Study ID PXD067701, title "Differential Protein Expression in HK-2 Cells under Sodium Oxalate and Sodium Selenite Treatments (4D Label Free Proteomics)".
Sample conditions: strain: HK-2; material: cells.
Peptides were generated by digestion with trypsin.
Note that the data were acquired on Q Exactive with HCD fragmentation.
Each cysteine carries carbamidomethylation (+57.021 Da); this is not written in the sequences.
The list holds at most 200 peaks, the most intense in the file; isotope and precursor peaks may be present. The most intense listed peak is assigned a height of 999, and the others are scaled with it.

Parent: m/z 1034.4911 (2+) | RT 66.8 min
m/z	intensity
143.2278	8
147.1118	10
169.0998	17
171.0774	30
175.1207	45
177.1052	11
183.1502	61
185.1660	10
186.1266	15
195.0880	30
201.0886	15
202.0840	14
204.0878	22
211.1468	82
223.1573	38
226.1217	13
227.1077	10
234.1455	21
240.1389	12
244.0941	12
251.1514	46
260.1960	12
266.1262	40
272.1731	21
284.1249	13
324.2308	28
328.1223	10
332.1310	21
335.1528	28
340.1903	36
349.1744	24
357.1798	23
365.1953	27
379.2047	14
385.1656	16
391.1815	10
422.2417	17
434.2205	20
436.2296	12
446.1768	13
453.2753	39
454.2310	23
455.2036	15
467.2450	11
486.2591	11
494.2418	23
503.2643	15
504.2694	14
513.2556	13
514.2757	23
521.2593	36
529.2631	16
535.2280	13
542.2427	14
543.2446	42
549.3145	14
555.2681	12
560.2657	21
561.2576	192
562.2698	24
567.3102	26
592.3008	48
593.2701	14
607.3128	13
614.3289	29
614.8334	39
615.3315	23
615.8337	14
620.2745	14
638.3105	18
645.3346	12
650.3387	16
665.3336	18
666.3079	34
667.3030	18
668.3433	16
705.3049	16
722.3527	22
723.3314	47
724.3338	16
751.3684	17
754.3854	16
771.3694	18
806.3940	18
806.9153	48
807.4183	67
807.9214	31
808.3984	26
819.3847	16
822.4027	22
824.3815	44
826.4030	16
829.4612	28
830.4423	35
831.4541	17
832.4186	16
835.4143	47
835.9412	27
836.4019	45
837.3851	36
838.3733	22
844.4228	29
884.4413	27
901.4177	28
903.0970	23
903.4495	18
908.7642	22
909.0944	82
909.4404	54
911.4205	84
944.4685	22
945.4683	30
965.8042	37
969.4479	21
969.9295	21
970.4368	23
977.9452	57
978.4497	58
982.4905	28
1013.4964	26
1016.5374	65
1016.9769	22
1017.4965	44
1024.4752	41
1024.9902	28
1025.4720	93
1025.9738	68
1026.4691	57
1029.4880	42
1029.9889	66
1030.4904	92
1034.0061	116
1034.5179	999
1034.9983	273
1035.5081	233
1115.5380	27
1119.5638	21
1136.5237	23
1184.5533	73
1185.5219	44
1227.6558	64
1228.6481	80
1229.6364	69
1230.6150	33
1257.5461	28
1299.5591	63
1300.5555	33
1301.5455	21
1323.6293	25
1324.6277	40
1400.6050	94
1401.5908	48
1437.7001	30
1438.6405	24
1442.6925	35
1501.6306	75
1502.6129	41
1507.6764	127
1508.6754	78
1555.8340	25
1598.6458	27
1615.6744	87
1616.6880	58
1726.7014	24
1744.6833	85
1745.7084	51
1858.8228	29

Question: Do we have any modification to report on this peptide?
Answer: No modification to report.

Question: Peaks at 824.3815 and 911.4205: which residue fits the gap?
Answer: The distance between the peaks is 87.0390, which fits the residue mass of serine (S), 87.0320.

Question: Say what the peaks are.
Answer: y1 175.1207 | a2 183.1502 | b2 211.1468 | b3 324.2308 | y2 335.1528 | int. PIE 340.1903 | int. IEN 357.1798 | y3 434.2205 | b4 453.2753 | int. PIEN 454.2310 | y4 521.2593 | b5-H2O 549.3145 | b5 567.3102 | y5 592.3008 | y6 723.3314 | y6 iso1 724.3338 | y7 824.3815 | b8 884.4413 | y8 911.4205 | y17^2+ 977.9452 | y17^2+ iso1 978.4497 | parent-H2O^2+ 1025.4720 | parent-H2O^2+ iso1 1025.9738 | parent-H2O^2+ iso2 1026.4691 | y11 1299.5591 | y11 iso1 1300.5555 | y12 1400.6050

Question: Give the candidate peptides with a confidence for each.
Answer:
- LPIENTTDCLSTMASVCR - near certain

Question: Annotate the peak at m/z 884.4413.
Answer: m/z 884.4413 is due to b8, that is, the first 8 residues (LPIENTTD), charge 1+.

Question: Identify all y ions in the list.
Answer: y1, y2, y3, y4, y5, y6, y7, y8, y11, y12 and y17.

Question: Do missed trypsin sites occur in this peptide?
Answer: None were missed.

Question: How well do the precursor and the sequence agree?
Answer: The theoretical m/z is 1034.4790, which gives an error of +11.7 ppm.